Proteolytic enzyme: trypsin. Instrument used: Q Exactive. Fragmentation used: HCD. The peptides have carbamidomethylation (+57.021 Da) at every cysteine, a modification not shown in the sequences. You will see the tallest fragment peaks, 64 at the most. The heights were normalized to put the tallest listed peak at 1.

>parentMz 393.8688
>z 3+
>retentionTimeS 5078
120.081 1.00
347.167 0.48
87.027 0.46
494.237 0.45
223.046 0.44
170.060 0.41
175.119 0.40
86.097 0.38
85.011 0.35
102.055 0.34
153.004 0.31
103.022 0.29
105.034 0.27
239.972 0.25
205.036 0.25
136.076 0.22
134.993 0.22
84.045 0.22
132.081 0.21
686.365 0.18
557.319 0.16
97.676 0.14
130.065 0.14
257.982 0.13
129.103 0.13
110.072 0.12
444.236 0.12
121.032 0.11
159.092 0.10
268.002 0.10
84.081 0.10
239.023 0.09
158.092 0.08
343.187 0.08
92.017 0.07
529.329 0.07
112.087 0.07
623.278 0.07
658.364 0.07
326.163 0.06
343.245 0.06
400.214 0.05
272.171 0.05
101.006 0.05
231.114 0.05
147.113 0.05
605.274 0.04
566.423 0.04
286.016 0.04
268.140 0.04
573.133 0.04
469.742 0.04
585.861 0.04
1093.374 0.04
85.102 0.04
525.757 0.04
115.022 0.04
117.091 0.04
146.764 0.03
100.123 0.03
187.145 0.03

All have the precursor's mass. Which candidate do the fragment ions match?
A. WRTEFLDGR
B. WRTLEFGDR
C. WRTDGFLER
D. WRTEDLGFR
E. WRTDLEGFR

Answer: B, WRTLEFGDR. The matched b and y ions number 4 for A, 8 for B, 3 for C, 3 for D and 3 for E.

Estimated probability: 99%
Explained peaks:
175.119: y1
347.167: y3
494.237: y4
623.278: y5
343.187: b2
444.236: b3
557.319: b4
686.365: b5
158.092: y1-NH3
605.274: y5-H2O
326.163: b2-NH3
529.329: a4
658.364: a5
84.045: E-H2O immonium
86.097: L/I immonium
102.055: E immonium
112.087: R-NH3 immonium
120.081: F immonium
159.092: W immonium